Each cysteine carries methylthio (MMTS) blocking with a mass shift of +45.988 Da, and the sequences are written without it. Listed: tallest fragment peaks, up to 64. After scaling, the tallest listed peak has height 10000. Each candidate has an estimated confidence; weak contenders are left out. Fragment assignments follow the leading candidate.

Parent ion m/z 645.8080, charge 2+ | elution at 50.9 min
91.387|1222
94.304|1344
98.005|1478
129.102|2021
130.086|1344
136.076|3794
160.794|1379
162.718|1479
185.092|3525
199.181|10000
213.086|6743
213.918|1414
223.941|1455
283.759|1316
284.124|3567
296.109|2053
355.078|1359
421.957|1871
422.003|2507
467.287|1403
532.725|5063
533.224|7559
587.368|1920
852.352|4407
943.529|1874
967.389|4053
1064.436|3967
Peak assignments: a2 at 199.181; y9 2+ at 532.725; y7 at 852.352; y8 at 967.389; y9 at 1064.436; PDA internal at 284.124; y2 at 296.109; y1-H2O at 129.102; y1-NH3 at 130.086
Putative peptide: LLPDALENECK
Confidence: 0.90
Chemical formula: C54H91N13O19S2; Precursor error: +1.5 ppm; Bonds covered: 4 of 10; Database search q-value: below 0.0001; Precursor neutral mass: 1289.601 Da

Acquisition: The sample originates from Diaphorina citri. The sample was digested using trypsin. The peptides were measured on Q Exactive.